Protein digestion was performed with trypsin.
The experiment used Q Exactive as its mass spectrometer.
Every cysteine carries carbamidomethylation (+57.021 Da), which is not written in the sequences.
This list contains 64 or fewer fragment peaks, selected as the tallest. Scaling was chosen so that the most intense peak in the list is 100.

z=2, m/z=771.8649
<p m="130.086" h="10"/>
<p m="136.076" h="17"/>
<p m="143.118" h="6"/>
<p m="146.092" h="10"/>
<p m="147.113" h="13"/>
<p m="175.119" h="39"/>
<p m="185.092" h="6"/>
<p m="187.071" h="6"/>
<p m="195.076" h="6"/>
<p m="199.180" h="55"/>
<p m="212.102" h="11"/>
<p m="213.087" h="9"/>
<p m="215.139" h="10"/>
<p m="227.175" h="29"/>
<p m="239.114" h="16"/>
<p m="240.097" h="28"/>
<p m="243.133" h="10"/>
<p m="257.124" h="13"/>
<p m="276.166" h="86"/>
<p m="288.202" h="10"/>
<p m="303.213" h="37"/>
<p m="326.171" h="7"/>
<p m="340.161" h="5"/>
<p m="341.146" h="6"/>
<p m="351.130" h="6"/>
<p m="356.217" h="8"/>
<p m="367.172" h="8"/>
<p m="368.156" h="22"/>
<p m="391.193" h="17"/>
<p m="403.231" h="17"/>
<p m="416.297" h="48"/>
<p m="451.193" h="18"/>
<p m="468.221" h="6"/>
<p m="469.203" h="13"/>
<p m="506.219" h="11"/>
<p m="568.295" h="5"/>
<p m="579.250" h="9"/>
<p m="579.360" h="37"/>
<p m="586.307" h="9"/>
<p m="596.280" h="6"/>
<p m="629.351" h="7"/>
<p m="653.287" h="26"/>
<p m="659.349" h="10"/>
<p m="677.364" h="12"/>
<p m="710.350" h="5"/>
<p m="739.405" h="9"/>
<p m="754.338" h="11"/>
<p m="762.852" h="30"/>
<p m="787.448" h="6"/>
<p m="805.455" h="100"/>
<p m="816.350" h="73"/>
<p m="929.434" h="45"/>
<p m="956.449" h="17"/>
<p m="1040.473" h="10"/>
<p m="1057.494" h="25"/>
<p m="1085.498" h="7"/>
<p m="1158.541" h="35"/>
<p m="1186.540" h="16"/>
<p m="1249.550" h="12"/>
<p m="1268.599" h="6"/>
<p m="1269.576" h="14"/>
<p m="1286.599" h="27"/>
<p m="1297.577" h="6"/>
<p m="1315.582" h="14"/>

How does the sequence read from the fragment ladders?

Precursor (2+) at m/z 771.8649: neutral mass 1541.715 Da.

y ladder from the C-terminus, baseline water + proton = 19.018:
y1 175.119: +156.101 = R
y2 276.166: +101.047 = T
y3 391.193: +115.027 = D
y4 506.219: +115.026 = D
y5 653.287: +147.068 = F
y6 816.350: +163.063 = Y
y7 929.434: +113.084 = L/I
y8 1057.494: +128.060 = Q
y9 1158.541: +101.047 = T
y10 1286.599: +128.058 = Q
The gap from the last y ion to the whole peptide (MH+) is 256.12, which corresponds to possibly Q + Q

Partial sequence: [gap 256.12]QTQLYFDDTR. Mass does not tell L from I, so L stands for either.

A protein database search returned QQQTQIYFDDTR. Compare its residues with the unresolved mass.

256.12 Da is QQ, whose residues add up to 256.117.
The peptide's calculated mass is 1541.711 Da.

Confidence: firm
Fragment annotation: 175.12: y1 +R; 276.17: y2 +T; 391.19: y3 +D; 506.22: y4 +D; 653.29: y5 +F; 816.35: y6 +Y; 929.43: y7 +I; 1057.49: y8 +Q; 1158.54: y9 +T; 1286.60: y10 +Q; 257.12: b2 +QQ; 1040.47: y8-NH3; 1268.60: y10-H2O; 1269.58: y10-NH3; 239.11: b2-H2O; 240.10: b2-NH3; 367.17: b3-H2O; 368.16: b3-NH3; 468.22: b4-H2O; 469.20: b4-NH3; 596.28: b5-H2O; 710.35: b6-NH3; 1249.55: b10-H2O; 762.85: p-H2O(2+); 136.08: imm Y